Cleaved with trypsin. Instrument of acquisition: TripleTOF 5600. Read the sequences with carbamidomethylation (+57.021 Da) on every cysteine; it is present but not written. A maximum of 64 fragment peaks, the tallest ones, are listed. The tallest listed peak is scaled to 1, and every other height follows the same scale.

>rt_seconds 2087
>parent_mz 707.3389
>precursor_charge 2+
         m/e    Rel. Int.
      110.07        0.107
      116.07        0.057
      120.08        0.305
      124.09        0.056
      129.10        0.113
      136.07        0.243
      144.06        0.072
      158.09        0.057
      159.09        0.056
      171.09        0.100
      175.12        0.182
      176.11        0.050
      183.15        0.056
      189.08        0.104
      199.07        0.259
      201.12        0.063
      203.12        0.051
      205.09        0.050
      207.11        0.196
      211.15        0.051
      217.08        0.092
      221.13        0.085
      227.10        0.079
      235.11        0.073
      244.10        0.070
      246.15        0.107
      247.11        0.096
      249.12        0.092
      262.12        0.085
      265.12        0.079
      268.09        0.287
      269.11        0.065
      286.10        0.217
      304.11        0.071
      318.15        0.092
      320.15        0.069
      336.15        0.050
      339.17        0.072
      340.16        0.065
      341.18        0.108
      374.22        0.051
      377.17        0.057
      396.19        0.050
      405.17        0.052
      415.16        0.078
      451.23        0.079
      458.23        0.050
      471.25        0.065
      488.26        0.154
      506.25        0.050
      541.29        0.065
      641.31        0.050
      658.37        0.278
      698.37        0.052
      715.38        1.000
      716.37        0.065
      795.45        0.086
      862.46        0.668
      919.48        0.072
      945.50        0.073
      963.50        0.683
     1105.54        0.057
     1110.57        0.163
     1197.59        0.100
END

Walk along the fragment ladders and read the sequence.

Precursor record: m/z 707.3389 | charge 2+ | neutral mass 1412.663 Da.

The y series goes from the C-terminus, and its starting value is water plus a proton (19.018):
y1 175.12: +156.10 = R
y2 246.15: +71.03 = A
y3 374.22: +128.07 = Q
y4 488.26: +114.04 = N
y6 658.37: +170.11 = tentatively A + V, or G + L/I, order unknown
y7 715.38: +57.01 = G
y8 862.46: +147.08 = F
y9 963.50: +101.04 = T
y10 1110.57: +147.07 = F
y11 1197.59: +87.02 = S
Going from the last y ion to the whole peptide (MH+): 216.08 = tentatively D + T, or E + S, order unknown

b-ion series, N-terminus onward, starting at 1.007 (a proton):
b2 217.08: +216.07 = tentatively D + T, or E + S, order unknown
b3 304.11: +87.03 = S

Putting the steps together: <gap 216.07>SFTFG<gap 170.11>NQAR. This is not a full sequence.

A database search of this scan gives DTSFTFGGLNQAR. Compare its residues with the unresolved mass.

216.07 Da is DT, whose residues add up to 216.075.
170.11 Da is GL, whose residues add up to 170.106.
Whole peptide: calculated 1412.668 Da, measured 1412.663.

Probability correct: 99%
Peak assignments:
175.12  y1
246.15  y2
374.22  y3
488.26  y4
658.37  y6
715.38  y7
862.46  y8
963.50  y9
1110.57  y10
1197.59  y11
217.08  b2
304.11  b3
158.09  y1-NH3
698.37  y7-NH3
945.50  y9-H2O
641.31  y12-NH3²⁺
199.07  b2-H2O
286.10  b3-H2O
189.08  a2
207.11  int SF-CO
221.13  int FT-CO
235.11  int SF
249.12  int FT
318.15  int TSF-H2O
336.15  int TSF
396.19  int FTF
120.08  Imm-F